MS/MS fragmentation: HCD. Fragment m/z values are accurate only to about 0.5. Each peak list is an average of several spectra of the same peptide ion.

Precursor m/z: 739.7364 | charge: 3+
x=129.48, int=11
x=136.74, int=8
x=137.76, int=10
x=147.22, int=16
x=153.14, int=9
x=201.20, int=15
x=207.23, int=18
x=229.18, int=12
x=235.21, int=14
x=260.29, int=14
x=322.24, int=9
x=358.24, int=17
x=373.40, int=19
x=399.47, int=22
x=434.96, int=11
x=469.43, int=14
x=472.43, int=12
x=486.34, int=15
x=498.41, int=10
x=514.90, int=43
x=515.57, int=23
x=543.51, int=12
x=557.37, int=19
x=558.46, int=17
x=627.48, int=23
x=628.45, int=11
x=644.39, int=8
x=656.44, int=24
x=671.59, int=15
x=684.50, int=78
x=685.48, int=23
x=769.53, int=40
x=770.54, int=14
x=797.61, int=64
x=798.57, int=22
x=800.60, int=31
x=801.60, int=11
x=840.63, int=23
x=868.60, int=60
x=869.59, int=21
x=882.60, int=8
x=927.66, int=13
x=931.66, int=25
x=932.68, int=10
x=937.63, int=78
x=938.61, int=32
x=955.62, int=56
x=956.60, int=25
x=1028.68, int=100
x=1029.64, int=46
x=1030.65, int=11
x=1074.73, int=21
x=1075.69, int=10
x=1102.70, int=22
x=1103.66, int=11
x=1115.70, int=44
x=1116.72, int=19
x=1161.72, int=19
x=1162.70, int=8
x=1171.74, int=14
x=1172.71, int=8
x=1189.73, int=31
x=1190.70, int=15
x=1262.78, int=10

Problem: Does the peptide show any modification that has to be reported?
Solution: Negative.

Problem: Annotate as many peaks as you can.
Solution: 147.22 [y1 +K]; 260.29 [y2 +L]; 373.40 [y3 +L]; 472.43 [y4 +V]; 543.51 [y5 +A]; 671.59 [y6 +Q]; 800.60 [y7 +E]; 931.66 [y8 +M]; 1028.68 [y9 +P]; 514.90 [y9 2+]; 1115.70 [y10 +S]; 1262.78 [y11 +F]; 498.41 [b4]; 627.48 [b5 +E]; 684.50 [b6 +G]; 797.61 [b7 +L]; 868.60 [b8 +A]; 434.96 [b8 2+]; 955.62 [b9 +S]; 1102.70 [b10 +F]; 1189.73 [b11 +S]; 937.63 [b9-H2O]; 1171.74 [b11-H2O]; 656.44 [a6]; 769.53 [a7]; 840.63 [a8]; 927.66 [a9]; 399.47 [b7 2+ or b3]; 628.45 [b5 M+1]; 685.48 [b6 M+1]; 798.57 [b7 M+1]; 801.60 [y7 M+1]; 869.59 [b8 M+1]; 932.68 [y8 M+1]; 938.61 [b9-H2O M+1]; 956.60 [b9 M+1]; 1029.64 [y9 M+1]; 1103.66 [b10 M+1]; 1116.72 [y10 M+1]; 1190.70 [b11 M+1]

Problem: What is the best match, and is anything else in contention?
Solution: RLEVEGLASFSPMEQAVLLK
Certainty: 99%

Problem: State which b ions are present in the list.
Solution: b4, b5, b6, b7, b8, b9, b10 and b11.